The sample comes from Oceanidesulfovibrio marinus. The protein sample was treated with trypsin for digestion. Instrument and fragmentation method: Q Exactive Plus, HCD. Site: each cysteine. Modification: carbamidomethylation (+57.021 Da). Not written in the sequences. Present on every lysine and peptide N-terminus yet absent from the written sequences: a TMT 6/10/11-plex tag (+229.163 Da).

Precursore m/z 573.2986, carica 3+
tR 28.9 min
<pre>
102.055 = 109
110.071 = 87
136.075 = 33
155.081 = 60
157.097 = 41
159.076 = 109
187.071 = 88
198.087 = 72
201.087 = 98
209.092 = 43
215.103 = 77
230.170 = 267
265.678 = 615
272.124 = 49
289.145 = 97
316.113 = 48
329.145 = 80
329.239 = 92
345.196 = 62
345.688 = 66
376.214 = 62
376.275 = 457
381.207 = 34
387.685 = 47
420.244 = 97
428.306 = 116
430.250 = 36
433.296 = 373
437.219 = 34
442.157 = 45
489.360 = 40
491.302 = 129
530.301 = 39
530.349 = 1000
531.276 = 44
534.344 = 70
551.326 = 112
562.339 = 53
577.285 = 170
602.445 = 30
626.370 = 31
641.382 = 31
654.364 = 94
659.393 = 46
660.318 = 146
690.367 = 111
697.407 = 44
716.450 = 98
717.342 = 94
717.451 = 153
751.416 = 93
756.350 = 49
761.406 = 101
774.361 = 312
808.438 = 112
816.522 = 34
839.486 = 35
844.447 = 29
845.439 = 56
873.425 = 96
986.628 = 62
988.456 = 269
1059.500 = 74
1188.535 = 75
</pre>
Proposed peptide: DWEGGVDAEPGK [near certain]
Formula: C70[13C]8H118N16[15N]2O25
Calculated monoisotopic mass: 1716.8725 Da
Error: +0.9 ppm
Intensity explained: 65%
Neutral mass: 1716.874 Da
Residues the ladder does not order: none
Ions assigned:
<pre>
102.055 = 109 = immonium E
110.071 = 87 = ?
136.075 = 33 = ?
155.081 = 60 = internal-PG
157.097 = 41 = internal-GV
159.076 = 109 = internal-EG-CO
187.071 = 88 = internal-EG
198.087 = 72 = ?
201.087 = 98 = internal-AE
209.092 = 43 = ?
215.103 = 77 = internal-VD
230.170 = 267 = intact tag
265.678 = 615 = y3++
272.124 = 49 = internal-GVD
289.145 = 97 = ?
316.113 = 48 = internal-DAE
329.145 = 80 = internal-GGVD
329.239 = 92 = ?
345.196 = 62 = b1
345.688 = 66 = ?
376.214 = 62 = ?
376.275 = 457 = y1
381.207 = 34 = ?
387.685 = 47 = ?
420.244 = 97 = ?
428.306 = 116 = ?
430.250 = 36 = ?
433.296 = 373 = y2
437.219 = 34 = ?
442.157 = 45 = ?
489.360 = 40 = ?
491.302 = 129 = ?
530.301 = 39 = ?
530.349 = 1000 = y3
531.276 = 44 = b2
534.344 = 70 = ?
551.326 = 112 = ?
562.339 = 53 = ?
577.285 = 170 = ?
602.445 = 30 = ?
626.370 = 31 = ?
641.382 = 31 = y4-H2O
654.364 = 94 = ?
659.393 = 46 = y4
660.318 = 146 = b3
690.367 = 111 = ?
697.407 = 44 = ?
716.450 = 98 = ?
717.342 = 94 = b4
717.451 = 153 = ?
751.416 = 93 = ?
756.350 = 49 = b5-H2O
761.406 = 101 = ?
774.361 = 312 = b5
808.438 = 112 = ?
816.522 = 34 = ?
839.486 = 35 = ?
844.447 = 29 = ?
845.439 = 56 = a6
873.425 = 96 = b6
986.628 = 62 = ?
988.456 = 269 = b7
1059.500 = 74 = b8
1188.535 = 75 = b9
</pre>